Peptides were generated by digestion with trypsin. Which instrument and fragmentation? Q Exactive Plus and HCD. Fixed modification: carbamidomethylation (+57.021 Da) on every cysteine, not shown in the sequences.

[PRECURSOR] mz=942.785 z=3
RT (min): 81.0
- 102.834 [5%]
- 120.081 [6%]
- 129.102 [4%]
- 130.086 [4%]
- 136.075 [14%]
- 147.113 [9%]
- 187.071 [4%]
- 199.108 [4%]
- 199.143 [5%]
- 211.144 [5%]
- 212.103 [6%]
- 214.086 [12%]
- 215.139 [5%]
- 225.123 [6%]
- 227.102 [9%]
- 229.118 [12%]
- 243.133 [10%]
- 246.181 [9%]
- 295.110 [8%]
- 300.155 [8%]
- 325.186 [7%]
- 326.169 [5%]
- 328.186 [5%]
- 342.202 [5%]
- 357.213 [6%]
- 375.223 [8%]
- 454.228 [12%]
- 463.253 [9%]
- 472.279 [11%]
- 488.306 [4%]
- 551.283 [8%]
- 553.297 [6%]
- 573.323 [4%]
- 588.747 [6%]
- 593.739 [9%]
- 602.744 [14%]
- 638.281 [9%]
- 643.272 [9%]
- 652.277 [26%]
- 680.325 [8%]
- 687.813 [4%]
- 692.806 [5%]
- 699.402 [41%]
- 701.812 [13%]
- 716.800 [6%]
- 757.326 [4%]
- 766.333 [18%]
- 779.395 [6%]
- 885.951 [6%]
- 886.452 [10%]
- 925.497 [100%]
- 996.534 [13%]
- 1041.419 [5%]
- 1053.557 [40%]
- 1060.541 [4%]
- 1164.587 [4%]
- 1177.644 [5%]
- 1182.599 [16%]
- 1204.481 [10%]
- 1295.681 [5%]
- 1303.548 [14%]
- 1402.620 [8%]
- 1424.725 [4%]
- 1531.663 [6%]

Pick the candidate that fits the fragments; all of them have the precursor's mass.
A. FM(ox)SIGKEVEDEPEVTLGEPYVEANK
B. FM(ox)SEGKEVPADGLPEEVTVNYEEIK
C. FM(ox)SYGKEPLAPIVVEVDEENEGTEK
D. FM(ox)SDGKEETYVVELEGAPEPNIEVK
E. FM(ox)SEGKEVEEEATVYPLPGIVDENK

FM(ox)SDGKEETYVVELEGAPEPNIEVK, option D.

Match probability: 99%
Peaks accounted for:
925.497: y8
699.402: y6
1053.557: y10
652.277: b11++
766.333: b13++
1182.599: y11
602.744: b10++
1303.548: b11
136.075: imm. Y
701.812: b12++
996.534: y9
454.228: int. EPNI
229.118: int. VE
243.133: int. EL
1204.481: b10
227.102: int. PE
463.253: y8++
147.113: y1
593.739: b10-H2O++
643.272: b11-H2O++
246.181: y2
300.155: int. LEG
1402.620: b12
680.325: int. PEPNIE
551.283: int. PEPNI
295.110: b2
375.223: y3
325.186: int. PNI
120.081: imm. F
553.297: int. PNIEV
1531.663: b13
357.213: y3-H2O
212.103: int. PN
225.123: int. EL-H2O
1295.681: y12
328.186: int. VVE
215.139: int. EL-CO
1041.419: b9
199.143: int. VV
692.806: b12-H2O++
342.202: int. VEL
187.071: int. EG
129.102: y1-H2O
757.326: b13-H2O++
130.086: y1-NH3
488.306: y4
1424.725: y13
199.108: int. PE-CO
1164.587: y11-H2O